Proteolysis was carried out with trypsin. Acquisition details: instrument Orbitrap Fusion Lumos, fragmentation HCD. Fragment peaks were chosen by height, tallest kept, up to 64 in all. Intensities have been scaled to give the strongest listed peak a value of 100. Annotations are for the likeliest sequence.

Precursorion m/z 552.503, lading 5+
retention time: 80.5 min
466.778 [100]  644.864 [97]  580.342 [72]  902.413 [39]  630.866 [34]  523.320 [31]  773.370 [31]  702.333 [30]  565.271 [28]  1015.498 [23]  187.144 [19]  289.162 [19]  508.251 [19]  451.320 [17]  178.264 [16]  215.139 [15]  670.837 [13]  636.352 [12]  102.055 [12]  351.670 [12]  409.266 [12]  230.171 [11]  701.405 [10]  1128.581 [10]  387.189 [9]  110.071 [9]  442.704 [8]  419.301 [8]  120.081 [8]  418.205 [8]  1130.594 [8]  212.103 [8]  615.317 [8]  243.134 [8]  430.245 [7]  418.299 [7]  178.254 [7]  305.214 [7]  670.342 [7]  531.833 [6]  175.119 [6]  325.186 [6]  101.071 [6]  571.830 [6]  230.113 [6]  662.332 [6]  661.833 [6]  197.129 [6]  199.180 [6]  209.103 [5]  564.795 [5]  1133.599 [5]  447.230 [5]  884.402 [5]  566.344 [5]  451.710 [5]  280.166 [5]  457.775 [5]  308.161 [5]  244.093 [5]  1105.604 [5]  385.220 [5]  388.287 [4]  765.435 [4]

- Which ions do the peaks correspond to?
  175.119: y1 +R, 289.162: y2 +N, 418.205: y3 +E, 565.271: y4 +F, 702.333: y5 +H, 351.670: y5++, 773.370: y6 +A, 387.189: y6++, 902.413: y7 +E, 451.710: y7++, 1015.498: y8 +I, 508.251: y8++, 1128.581: y9 +L, 564.795: y9++, 615.317: y10++ +T, 385.220: b3 +RVE, 409.266: b4++ +K[TMTpro], 466.778: b5++ +D, 523.320: b6++ +L, 580.342: b7++ +N, 644.864: b8++ +E, 430.245: b8+++, 701.405: b9++ +L, 765.435: b10++ +Q, 884.402: y7-H2O, 442.704: y7-H2O++, 670.342: y11-H2O++, 670.837: y11-NH3++, 120.081: b2-NH3++, 457.775: b5-H2O++, 571.830: b7-NH3++, 636.352: b8-NH3++, 187.144: int. TL-CO, 197.129: int. TL-H2O, 209.103: int. AH, 212.103: int. QT-H2O, 215.139: int. TL, 230.113: int. QT, 243.134: int. EL, 244.093: int. NE, 101.071: Imm-Q, 102.055: Imm-E, 110.071: Imm-H, 305.214: tag ion

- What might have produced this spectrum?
  #1 RVEK[TMTpro]DLNELQTLIEAHFENR: 99%

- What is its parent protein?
  Troponin T, cardiac muscle (Tnnt2, P50752), residues 107 to 126.